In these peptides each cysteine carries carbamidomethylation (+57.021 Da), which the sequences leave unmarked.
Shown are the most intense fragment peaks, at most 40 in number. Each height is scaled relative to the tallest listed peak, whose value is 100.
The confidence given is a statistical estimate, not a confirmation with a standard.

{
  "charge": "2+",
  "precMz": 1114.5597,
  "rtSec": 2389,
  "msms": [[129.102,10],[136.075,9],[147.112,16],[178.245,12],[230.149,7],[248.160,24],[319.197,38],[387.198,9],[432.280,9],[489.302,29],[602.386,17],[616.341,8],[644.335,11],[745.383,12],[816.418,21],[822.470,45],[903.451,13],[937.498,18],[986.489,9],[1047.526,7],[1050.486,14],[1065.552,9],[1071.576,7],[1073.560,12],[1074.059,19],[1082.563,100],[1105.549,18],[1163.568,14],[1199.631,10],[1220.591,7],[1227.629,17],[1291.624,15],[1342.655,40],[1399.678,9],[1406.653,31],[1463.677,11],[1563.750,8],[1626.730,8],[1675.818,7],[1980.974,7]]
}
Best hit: RTEGSITASM(ox)LGAN(deam)GYLGIATK (confidence 99%)
Modifications: oxidation on M10 and deamidation on N14; Monoisotopic mass: 2227.1154 Da; Precursor mass error: -4.8 ppm; Observed mass: 2227.105 Da; Order not fixed by the main ion series: R1-E3, G4-I6
Peak labels:
147.112: y1 +K
248.160: y2 +T
319.197: y3 +A
432.280: y4 +I
489.302: y5 +G
602.386: y6 +L
822.470: y8 +GY
937.498: y9 +N(deam)
1065.552: y11 +GA
387.198: b3 +RTE
644.335: b6 +GSI
745.383: b7 +T
816.418: b8 +A
903.451: b9 +S
1050.486: b10 +M(ox)
1163.568: b11 +L
1220.591: b12 +G
1291.624: b13 +A
1406.653: b14 +N(deam)
1463.677: b15 +G
1626.730: b16 +Y
1980.974: b20
129.102: y1-H2O
230.149: y2-H2O
986.489: b10-CH4SO
1227.629: b13-CH4SO
1342.655: b14-CH4SO
1399.678: b15-CH4SO
1675.818: b17-CH4SO
616.341: a6
1082.563: precursor-CH4SO 2+
1105.549: precursor-H2O 2+
136.075: imm. Y

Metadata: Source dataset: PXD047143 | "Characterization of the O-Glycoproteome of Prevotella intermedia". Sample source (organism): Prevotella intermedia ATCC 25611 = DSM 20706. Sample details: strain: ATCC 25611. The digesting enzyme was trypsin. Tandem mass spectra were obtained on Orbitrap Fusion Lumos.